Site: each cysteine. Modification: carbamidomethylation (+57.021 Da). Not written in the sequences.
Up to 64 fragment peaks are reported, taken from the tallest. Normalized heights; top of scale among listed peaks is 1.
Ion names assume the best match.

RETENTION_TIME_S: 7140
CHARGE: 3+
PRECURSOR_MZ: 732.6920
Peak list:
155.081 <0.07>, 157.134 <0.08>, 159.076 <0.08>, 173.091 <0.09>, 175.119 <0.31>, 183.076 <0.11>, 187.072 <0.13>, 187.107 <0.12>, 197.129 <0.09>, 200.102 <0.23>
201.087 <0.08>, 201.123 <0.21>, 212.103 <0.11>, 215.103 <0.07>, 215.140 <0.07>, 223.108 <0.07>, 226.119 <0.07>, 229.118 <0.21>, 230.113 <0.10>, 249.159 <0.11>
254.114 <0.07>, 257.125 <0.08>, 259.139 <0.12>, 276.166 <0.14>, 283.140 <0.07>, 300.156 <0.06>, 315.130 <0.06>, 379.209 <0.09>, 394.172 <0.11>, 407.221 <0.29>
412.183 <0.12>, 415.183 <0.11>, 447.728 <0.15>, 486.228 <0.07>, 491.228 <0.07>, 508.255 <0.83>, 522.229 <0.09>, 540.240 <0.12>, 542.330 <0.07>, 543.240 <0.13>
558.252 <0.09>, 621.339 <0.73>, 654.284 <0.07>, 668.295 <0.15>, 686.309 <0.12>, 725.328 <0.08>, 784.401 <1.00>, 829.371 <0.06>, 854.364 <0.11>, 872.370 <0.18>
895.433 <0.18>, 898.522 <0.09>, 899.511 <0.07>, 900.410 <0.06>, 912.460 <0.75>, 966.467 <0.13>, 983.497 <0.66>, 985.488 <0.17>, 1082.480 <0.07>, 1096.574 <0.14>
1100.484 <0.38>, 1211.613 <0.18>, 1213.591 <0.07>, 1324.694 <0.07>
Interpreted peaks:
* 175.119 = y1
* 276.166 = y2
* 508.255 = y4
* 621.339 = y5
* 784.401 = y6
* 912.460 = y7
* 983.497 = y8
* 1096.574 = y9
* 1211.613 = y10
* 1324.694 = y11
* 201.087 = b2
* 558.252 = b6
* 686.309 = b7
* 872.370 = b9
* 1100.484 = b11
* 259.139 = y2-NH3
* 491.228 = y4-NH3
* 895.433 = y7-NH3
* 447.728 = y7-H2O^2+
* 966.467 = y8-NH3
* 183.076 = b2-H2O
* 254.114 = b3-H2O
* 412.183 = b5-H2O
* 540.240 = b6-H2O
* 668.295 = b7-H2O
* 725.328 = b8-H2O
* 854.364 = b9-H2O
* 1082.480 = b11-H2O
* 173.091 = a2
* 159.076 = internal-GT
* 187.072 = internal-GE
* 197.129 = internal-IT-H2O
* 200.102 = internal-AQ
* 201.123 = internal-LD-CO
* 212.103 = internal-TQ-H2O
* 215.140 = internal-IT
* 229.118 = internal-LD
* 230.113 = internal-TQ
* 257.125 = internal-QQ
* 300.156 = internal-GEL
* 315.130 = internal-QGE
* 415.183 = internal-GELD
Assignment: EAAGTQQGELDIAQYITMTR, 0.99
Chemical formula: C92H150N26O34S
Calculated monoisotopic mass: 2195.0528 Da
Error: +0.6 ppm
Bond coverage: 13 of 19
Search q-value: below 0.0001
Protein: Phosphoribosyltransferase (PRTase) (Rmet_2095, Q1LLK2)
Neutral mass: 2195.054 Da

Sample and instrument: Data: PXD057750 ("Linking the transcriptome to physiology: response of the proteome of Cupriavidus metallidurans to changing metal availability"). Material from Cupriavidus metallidurans CH34 was analysed. Conditions of this sample: medium: Tris-buffered mineral salt medium with sodium gluconate. The proteins underwent trypsin digestion. Acquired on Orbitrap Exploris 480 with HCD.